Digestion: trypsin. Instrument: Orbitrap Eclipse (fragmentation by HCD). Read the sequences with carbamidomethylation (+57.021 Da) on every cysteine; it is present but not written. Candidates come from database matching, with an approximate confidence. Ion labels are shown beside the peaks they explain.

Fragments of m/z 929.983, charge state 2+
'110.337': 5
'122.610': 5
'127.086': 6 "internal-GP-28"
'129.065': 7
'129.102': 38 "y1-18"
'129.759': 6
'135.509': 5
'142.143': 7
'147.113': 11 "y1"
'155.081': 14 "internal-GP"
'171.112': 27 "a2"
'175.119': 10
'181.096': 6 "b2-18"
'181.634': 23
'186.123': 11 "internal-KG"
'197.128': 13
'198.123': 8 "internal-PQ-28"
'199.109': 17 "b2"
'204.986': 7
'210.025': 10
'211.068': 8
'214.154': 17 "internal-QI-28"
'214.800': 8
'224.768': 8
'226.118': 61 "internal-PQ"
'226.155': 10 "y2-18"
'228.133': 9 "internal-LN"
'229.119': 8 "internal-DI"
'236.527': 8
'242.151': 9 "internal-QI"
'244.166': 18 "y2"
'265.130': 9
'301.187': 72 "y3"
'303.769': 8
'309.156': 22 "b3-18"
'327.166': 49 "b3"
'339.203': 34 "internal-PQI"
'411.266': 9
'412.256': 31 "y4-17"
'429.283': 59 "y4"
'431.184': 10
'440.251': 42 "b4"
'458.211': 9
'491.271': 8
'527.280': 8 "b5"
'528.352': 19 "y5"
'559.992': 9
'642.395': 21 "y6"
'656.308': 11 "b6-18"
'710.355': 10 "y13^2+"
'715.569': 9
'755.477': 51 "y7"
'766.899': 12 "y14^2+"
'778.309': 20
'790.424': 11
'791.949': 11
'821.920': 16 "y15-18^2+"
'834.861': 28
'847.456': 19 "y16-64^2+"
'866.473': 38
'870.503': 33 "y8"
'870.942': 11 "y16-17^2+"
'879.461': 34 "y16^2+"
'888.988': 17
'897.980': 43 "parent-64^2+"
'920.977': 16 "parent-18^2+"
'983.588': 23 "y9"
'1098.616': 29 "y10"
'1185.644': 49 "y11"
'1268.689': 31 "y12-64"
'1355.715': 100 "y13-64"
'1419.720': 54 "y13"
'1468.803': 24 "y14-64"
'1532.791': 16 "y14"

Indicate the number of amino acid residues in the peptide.
Its length is 17 residues.

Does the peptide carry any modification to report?
Yes - oxidation on M6.

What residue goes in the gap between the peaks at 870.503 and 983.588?
Peak-to-peak difference 113.085; matches leucine or isoleucine (L/I), residue mass 113.084.

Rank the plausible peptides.
TPQISM(+15.99)SDIDLNVKGPK - 99%

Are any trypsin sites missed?
1 in total, after K14.

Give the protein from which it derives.
AHNAK nucleoprotein (Ahnak, E9Q616), residues 4294 to 4310.

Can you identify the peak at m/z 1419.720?
The annotation at m/z 1419.720 is y13, which stands for the last 13 residues (SMSDIDLNVKGPK), charge 1+.

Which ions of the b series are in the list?
b2, b3, b4 and b5.